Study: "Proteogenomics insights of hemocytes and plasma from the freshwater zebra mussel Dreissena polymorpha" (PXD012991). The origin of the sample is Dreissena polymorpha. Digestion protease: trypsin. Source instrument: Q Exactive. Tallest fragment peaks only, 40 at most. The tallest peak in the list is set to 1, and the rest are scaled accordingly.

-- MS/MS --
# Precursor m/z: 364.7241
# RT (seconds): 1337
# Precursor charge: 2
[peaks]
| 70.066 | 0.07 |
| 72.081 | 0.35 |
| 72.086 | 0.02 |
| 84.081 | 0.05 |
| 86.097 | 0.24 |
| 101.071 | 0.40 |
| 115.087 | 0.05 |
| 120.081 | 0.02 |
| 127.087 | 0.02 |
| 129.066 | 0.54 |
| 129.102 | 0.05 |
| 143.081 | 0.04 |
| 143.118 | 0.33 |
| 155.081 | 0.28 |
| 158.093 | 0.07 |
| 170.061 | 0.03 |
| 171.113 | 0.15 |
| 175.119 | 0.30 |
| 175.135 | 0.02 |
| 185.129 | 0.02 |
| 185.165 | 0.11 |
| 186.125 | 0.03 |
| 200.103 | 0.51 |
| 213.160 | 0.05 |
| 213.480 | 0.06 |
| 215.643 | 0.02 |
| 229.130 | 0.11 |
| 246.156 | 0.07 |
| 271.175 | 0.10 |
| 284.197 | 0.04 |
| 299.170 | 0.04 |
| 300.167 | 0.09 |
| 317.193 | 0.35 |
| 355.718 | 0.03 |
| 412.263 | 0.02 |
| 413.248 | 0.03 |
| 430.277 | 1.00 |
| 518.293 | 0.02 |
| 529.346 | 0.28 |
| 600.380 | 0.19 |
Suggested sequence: GAAVIAAR
Confidence in the match: secure, 99%
Chemical formula: C31H57N11O9 | Bonds covered: 6 of 7 | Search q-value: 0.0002 | Measured neutral mass: 727.434 Da | Residues whose order the peaks leave open: G1-A2
Assigned peaks:
imm. V 72.081
imm. L/I 86.097
a_2 101.071
AA-28 internal 115.087
b_2 129.066
AA internal 143.081
AV-28 internal 143.118
y_1-17 158.093
AV internal 171.113
y_1 175.119
IA internal 185.129
VI-28 internal 185.165
b_3 200.103
VI internal 213.160
y_4^2 215.643
y_2-17 229.130
y_2 246.156
a_4 271.175
AVI internal 284.197
b_4 299.170
y_3-17 300.167
y_3 317.193
precursor-18^2 355.718
y_4-18 412.263
y_4-17 413.248
y_4 430.277
y_5 529.346
y_6 600.380